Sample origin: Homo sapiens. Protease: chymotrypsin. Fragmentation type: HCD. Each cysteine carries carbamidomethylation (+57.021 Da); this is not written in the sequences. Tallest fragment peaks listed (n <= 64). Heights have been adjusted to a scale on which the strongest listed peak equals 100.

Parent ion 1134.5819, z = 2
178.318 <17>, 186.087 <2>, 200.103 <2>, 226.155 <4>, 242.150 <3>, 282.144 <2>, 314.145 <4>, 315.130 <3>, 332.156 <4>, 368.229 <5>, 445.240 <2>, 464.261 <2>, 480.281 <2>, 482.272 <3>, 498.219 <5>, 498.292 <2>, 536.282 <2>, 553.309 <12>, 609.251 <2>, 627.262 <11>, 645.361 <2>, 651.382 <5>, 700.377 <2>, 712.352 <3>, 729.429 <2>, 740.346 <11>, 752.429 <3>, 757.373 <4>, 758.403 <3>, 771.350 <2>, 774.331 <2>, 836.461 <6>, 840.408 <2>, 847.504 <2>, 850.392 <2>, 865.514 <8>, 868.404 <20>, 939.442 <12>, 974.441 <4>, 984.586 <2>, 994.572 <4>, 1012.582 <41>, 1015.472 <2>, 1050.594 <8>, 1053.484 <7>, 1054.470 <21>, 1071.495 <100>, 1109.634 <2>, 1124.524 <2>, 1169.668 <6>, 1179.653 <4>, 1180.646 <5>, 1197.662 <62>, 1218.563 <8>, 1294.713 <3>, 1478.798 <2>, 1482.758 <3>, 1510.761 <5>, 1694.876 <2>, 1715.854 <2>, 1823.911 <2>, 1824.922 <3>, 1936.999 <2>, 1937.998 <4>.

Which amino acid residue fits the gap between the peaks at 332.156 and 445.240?
Observed difference: 113.084. Matching residue: leucine or isoleucine (L/I). Residue mass: 113.084.

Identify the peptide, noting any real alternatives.
GQPKAAPSVTLFPPSSEELQAN (very strong, 99%)

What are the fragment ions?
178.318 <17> none, 186.087 <2> b2, 200.103 <2> internal QA, 226.155 <4> internal PK, 242.150 <3> internal LQ, 282.144 <2> internal PPS, 314.145 <4> y3-H2O, 315.130 <3> y3-NH3, 332.156 <4> y3, 368.229 <5> internal PKAA, 445.240 <2> y4, 464.261 <2> b5-H2O, 480.281 <2> none, 482.272 <3> b5, 498.219 <5> internal PPSSE, 498.292 <2> internal PSVTL, 536.282 <2> b6-NH3, 553.309 <12> b6, 609.251 <2> none, 627.262 <11> internal PPSSEE, 645.361 <2> internal PSVTLF, 651.382 <5> none, 700.377 <2> none, 712.352 <3> none, 729.429 <2> none, 740.346 <11> none, 752.429 <3> none, 757.373 <4> none, 758.403 <3> none, 771.350 <2> none, 774.331 <2> none, 836.461 <6> b9, 840.408 <2> none, 847.504 <2> none, 850.392 <2> none, 865.514 <8> none, 868.404 <20> none, 939.442 <12> none, 974.441 <4> y9, 984.586 <2> none, 994.572 <4> none, 1012.582 <41> none, 1015.472 <2> none, 1050.594 <8> b11, 1053.484 <7> y10-H2O, 1054.470 <21> y10-NH3, 1071.495 <100> y10, 1109.634 <2> none, 1124.524 <2> none, 1169.668 <6> a12, 1179.653 <4> b12-H2O, 1180.646 <5> none, 1197.662 <62> b12, 1218.563 <8> y11, 1294.713 <3> b13, 1478.798 <2> b15, 1482.758 <3> none, 1510.761 <5> none, 1694.876 <2> b17, 1715.854 <2> y16, 1823.911 <2> b18, 1824.922 <3> b18 isotope, 1936.999 <2> b19, 1937.998 <4> b19 isotope.